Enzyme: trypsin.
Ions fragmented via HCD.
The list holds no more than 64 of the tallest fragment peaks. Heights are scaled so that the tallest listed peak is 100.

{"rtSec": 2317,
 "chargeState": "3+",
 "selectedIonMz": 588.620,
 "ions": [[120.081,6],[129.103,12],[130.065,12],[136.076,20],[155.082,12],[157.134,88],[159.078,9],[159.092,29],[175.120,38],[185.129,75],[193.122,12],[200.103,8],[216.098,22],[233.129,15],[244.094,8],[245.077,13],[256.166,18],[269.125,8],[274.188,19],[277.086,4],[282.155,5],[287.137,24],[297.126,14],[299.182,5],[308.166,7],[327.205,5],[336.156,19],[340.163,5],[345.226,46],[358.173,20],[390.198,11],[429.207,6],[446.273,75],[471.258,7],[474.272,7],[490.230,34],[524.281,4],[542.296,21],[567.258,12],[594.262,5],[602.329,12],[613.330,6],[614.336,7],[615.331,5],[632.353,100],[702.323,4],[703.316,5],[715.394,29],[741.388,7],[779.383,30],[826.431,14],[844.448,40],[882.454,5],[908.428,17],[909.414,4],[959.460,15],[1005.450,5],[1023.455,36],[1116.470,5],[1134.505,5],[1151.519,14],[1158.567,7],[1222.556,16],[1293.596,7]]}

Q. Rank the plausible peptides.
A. ALASQAAQDEM(ox)WTAVR [0.99]

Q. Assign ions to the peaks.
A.
  157.134 a2
  159.078 AS internal
  159.092 imm W
  175.120 y1
  185.129 b2
  200.103 QA internal
  216.098 SQ internal
  244.094 QD internal
  245.077 DE internal
  256.166 b3
  269.125 ASQ-H2O internal
  274.188 y2
  277.086 EM(ox) internal
  287.137 ASQ internal
  308.166 y5-NH3++
  345.226 y3
  358.173 ASQA internal
  390.198 y6++
  446.273 y4
  471.258 b5
  524.281 b6-H2O
  542.296 b6
  567.258 y9-H2O++
  613.330 b7
  614.336 y5-H2O
  615.331 y5-NH3
  632.353 y5
  702.323 y12-H2O++
  715.394 y6-CH4SO
  741.388 b8
  779.383 y6
  908.428 y7
  959.460 y8-CH4SO
  1005.450 y8-H2O
  1023.455 y8
  1151.519 y9
  1222.556 y10
  1293.596 y11

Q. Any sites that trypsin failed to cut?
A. Zero missed sites.

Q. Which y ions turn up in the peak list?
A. y1, y2, y3, y4, y5, y6, y7, y8, y9, y10 and y11.

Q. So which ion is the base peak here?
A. You are looking at y5 at m/z 632.353, which corresponds to the last 5 residues (WTAVR), charge 1+.